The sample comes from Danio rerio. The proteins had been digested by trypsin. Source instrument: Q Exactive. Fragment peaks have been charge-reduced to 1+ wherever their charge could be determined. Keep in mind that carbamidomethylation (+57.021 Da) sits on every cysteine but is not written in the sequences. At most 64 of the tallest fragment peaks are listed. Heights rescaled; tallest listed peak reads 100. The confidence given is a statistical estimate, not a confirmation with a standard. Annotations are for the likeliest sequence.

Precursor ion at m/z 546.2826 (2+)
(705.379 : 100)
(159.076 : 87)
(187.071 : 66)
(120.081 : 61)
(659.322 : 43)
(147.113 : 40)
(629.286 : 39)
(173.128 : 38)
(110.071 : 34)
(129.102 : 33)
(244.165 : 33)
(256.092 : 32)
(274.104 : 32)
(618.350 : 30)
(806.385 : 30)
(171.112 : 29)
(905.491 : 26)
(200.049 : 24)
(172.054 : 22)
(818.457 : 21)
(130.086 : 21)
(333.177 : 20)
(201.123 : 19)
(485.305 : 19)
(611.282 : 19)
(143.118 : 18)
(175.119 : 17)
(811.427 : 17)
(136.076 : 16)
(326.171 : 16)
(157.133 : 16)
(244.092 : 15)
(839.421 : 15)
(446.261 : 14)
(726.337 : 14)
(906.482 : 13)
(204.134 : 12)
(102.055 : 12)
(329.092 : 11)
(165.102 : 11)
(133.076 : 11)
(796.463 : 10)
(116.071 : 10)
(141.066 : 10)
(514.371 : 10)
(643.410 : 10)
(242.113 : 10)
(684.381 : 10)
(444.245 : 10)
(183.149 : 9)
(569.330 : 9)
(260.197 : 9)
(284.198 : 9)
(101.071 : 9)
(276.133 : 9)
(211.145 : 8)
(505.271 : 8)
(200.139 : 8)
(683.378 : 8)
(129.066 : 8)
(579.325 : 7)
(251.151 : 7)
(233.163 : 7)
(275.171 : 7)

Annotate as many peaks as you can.
imm(E) 102.055
y1-H2O 129.102
y1-NH3 130.086
y1 147.113
a2 159.076
b2 187.071
b3-H2O 256.092
b3 274.104
y3 333.177
y9-H2O^2 444.245
y4 446.261
y6 618.350
y7 705.379
y8 818.457
y9 905.491

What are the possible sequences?
DASLSTALGEK
Assignment confidence: 0.99

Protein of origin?
Lamin A (lmna, B3DKC5), residues 142 to 152.